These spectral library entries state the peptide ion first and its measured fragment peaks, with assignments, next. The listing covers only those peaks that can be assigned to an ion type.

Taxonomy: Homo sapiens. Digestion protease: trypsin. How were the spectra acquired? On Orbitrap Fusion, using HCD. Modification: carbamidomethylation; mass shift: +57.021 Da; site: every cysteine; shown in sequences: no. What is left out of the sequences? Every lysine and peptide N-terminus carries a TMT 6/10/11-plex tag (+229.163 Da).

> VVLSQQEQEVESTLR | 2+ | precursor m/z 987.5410
175.119(313) "y1"
230.170(757) "tag ion"
271.176(69) "y2-NH3"
288.204(62) "y2"
301.243(513) "a1"
329.238(999) "b1"
389.250(54) "y3"
400.311(118) "a2"
428.307(908) "b2"
476.283(375) "y4"
513.396(60) "a3"
541.391(599) "b3"
605.326(106) "y5"
628.423(276) "b4"
704.395(230) "y6"
728.487(48) "a5"
738.473(76) "b5-H2O"
756.482(229) "b5"
833.437(88) "y7"
884.542(205) "b6"
944.473(64) "y8-NH3"
961.496(261) "y8"
978.535(320) "prec-H2O++"
979.031(559) "prec-NH3++"
1013.583(286) "b7"
1090.539(217) "y9"
1141.640(120) "b8"
1201.571(67) "y10-NH3"
1218.597(241) "y10"
1270.686(248) "b9"
1329.623(73) "y11-NH3"
1346.654(213) "y11"
1369.752(133) "b10"
1416.662(55) "y12-NH3"
1433.687(719) "y12"
1498.795(170) "b11"
1546.771(645) "y13"
1585.828(41) "b12"
1645.839(691) "y14"
1799.944(74) "b14"
Reliability: 99%